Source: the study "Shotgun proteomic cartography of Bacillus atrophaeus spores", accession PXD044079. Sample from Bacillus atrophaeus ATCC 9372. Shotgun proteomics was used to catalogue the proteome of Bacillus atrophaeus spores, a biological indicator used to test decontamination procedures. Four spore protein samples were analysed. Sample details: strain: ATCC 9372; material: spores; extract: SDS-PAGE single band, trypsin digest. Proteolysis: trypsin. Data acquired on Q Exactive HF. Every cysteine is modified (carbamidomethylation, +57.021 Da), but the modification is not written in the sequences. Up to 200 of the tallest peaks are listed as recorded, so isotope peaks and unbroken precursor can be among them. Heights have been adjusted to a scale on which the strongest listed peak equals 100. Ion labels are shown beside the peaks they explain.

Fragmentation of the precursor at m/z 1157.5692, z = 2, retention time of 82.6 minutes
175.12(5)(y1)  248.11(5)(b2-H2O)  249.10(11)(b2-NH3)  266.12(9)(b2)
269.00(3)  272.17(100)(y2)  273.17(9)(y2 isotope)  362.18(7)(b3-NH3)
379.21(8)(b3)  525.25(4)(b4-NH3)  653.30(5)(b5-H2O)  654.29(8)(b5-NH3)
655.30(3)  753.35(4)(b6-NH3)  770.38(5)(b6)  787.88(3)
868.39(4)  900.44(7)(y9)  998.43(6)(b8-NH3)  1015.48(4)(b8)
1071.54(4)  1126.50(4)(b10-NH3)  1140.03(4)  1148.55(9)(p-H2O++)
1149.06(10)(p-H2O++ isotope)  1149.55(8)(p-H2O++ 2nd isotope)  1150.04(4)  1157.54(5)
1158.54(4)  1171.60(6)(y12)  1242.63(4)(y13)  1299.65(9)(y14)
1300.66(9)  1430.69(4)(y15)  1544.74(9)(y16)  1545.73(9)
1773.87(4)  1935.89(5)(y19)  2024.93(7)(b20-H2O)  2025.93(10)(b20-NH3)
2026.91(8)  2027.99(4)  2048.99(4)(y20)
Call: QHLYEVNMGATAVGTGLNADPR
Match confidence: 0.90
Mods: none
Calculated monoisotopic mass: 2313.1172 Da
Precursor error: +2.9 ppm
Backbone bonds with an ion: 10 of 21
Organism: Bacillus atrophaeus
Measured neutral mass: 2313.124 Da
Order taken from the database: Q1-H2, Y4-V6, T11-V13, G14-D20